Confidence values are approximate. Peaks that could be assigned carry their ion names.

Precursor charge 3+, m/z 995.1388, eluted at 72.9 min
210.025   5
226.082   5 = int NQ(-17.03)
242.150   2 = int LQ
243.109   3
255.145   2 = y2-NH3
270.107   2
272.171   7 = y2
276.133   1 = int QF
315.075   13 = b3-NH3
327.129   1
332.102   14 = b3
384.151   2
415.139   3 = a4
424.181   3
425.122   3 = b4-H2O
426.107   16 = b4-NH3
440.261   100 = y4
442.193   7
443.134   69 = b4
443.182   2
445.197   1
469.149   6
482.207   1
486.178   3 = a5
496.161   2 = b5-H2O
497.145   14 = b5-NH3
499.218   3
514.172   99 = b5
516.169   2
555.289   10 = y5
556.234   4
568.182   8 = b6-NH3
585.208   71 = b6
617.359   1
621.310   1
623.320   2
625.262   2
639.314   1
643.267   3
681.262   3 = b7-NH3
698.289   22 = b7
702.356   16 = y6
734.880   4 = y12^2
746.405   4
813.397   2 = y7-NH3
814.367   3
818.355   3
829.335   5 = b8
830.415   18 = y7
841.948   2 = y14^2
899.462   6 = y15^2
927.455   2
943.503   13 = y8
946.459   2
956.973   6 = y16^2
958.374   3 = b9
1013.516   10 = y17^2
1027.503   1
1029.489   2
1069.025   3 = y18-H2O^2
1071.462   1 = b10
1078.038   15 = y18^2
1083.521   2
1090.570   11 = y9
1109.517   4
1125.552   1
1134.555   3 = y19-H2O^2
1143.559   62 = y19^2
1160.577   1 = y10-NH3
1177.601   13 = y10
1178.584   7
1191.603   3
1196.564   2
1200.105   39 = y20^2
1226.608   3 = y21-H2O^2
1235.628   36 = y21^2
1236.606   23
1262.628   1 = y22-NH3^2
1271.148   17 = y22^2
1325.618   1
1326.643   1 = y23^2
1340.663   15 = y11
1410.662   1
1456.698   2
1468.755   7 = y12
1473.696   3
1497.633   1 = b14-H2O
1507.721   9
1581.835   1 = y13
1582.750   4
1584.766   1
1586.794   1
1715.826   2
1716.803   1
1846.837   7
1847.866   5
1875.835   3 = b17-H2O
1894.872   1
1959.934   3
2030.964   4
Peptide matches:
#1 C(+57.02)GNQ(-17.03)AAIMELDDTLKYSFLQFDPAPR (75%)
#2 C(+57.02)GN(-17.03)QAAIMELDDTLKYSFLQFDPAPR (15%)
The fragments leave the site open.
Neutral mass: 2982.395 Da

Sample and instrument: Origin (species): Homo sapiens. Recorded for this sample: strain: HEK293T; material: cells; genotype: FLAG-KAP1 overexpression. Proteolysis was carried out with trypsin. Recorded with HCD fragmentation (instrument: Q Exactive).